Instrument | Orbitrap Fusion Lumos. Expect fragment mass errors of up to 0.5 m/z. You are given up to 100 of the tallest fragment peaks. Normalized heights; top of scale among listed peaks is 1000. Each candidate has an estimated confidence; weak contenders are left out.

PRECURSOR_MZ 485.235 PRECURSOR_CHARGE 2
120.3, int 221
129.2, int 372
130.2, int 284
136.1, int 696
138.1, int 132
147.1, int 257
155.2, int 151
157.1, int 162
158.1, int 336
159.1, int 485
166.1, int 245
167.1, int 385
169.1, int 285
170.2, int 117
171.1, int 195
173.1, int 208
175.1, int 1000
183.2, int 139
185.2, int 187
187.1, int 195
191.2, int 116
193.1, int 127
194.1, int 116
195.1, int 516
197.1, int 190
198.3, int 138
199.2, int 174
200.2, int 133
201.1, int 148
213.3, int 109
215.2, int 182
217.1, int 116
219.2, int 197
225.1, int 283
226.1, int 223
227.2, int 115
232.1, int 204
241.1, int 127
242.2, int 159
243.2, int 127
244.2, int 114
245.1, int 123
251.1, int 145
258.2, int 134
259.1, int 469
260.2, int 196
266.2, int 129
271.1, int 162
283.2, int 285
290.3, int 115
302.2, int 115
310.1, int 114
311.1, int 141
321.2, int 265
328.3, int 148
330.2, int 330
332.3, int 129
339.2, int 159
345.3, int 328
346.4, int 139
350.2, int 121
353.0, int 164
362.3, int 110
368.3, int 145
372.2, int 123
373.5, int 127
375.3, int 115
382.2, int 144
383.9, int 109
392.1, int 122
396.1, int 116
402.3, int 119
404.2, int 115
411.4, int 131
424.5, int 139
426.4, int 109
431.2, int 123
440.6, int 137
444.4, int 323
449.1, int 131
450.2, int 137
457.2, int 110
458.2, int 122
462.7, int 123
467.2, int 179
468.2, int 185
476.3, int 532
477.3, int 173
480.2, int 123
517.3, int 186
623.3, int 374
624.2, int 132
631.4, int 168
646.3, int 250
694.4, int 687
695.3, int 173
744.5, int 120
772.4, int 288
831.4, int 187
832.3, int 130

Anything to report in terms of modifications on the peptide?
Yes. The peptide carries the following: oxidation on M2.

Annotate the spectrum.
175.1: y1; 232.1: y2; 345.3: y3; 623.3: y5; 694.4: y6; 158.1: y1-NH3; 258.2: b2-H2O; 259.1: b2-NH3; 330.2: b3-NH3; 624.2: y5 13C; 695.3: y6 13C

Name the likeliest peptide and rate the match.
QM(ox)AFMLGR
Probability correct: 0.99
Close rivals: nothing close

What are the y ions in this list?
y1, y2, y3, y5 and y6.

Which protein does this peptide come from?
26S proteasome non-ATPase regulatory subunit 2 (Psmd2, Q8VDM4), residues 293 to 300.